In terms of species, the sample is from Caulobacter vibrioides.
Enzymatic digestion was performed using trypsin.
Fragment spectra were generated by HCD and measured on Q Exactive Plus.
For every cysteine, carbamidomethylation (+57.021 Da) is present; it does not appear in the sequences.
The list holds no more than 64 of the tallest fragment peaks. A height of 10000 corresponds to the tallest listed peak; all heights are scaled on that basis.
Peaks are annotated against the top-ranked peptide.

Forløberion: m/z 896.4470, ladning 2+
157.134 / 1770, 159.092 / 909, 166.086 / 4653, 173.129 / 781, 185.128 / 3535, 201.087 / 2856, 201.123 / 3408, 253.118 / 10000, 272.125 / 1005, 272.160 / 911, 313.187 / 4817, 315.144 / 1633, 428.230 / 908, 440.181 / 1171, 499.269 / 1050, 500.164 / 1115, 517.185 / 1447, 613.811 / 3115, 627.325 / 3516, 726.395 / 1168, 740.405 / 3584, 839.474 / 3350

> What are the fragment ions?
y1 +F at 166.086 | y2 +S at 253.118 | b2 +IA at 185.128 | b3 +Q at 313.187 | b4 +W at 499.269 | b5 +Q at 627.325 | b6 +L at 740.405 | b7 +V at 839.474 | a2 at 157.134 | LS-CO internal at 173.129 | AE internal at 201.087 | LS internal at 201.123 | AEA internal at 272.125 | ALS internal at 272.160 | QW internal at 315.144 | WQL internal at 428.230 | immonium W at 159.092

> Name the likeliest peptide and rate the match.
IAQWQLVDSNAEALSF (very strong)

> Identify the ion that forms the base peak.
The ion y2 gives the peak at m/z 253.118; it corresponds to the last 2 residues (SF), charge 1+.

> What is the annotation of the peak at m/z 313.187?
For m/z 313.187, the assignment is b3: the first 3 residues (IAQ), charge 1+.

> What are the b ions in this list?
b2, b3, b4, b5, b6 and b7.

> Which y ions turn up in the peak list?
y1 and y2.